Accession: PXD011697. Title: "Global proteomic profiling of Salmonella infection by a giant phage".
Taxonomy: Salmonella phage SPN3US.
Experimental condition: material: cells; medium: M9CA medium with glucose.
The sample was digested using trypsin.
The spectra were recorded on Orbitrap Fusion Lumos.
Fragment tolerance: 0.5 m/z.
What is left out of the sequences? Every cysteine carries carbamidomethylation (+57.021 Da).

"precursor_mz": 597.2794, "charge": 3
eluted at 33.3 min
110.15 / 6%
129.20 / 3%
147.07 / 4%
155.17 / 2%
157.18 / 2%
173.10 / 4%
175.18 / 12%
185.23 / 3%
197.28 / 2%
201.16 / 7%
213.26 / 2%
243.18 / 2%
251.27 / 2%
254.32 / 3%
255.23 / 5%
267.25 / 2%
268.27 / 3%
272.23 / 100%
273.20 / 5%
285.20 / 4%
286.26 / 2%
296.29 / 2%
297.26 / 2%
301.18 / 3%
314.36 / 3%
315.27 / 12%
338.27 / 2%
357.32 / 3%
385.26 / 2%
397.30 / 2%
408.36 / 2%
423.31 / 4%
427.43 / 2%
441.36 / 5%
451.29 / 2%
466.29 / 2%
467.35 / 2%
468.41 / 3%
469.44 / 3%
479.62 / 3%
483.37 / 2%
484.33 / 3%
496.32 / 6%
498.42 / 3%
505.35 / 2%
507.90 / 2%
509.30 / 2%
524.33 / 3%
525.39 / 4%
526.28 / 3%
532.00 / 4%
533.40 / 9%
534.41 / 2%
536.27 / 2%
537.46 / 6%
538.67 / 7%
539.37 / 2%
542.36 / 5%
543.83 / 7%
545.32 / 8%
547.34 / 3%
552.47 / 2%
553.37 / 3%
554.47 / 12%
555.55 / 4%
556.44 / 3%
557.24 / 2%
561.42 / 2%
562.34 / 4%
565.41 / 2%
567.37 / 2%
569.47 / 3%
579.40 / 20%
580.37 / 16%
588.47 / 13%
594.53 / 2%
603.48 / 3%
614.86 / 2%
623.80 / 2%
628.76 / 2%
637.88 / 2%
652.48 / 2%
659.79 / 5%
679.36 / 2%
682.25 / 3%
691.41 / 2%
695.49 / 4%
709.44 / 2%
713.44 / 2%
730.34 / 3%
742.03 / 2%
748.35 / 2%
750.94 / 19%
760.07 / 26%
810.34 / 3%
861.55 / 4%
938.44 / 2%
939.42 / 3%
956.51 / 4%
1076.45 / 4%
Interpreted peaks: 175.18 is y1+ +R, 272.23 is y2+ +P, 679.36 is y5+ +YED, 554.47 is y13+++, 201.16 is b2+ +EA, 314.36 is b3+ +I, 709.44 is b6+ +EHE, 760.07 is b12++, 562.34 is b5-H2O+, 750.94 is b12-H2O++, 173.10 is a2+, 110.15 is imm(H)
Best candidate: EAIEHEKHHYEDPR, 99%
Modified residues: none
Chemical formula: C77H112N24O26
Precursor error: -0.9 ppm
Backbone bonds with an ion: 7 of 13
Order not shown by the fragments: E4-E6, K7-H9, Y10-D12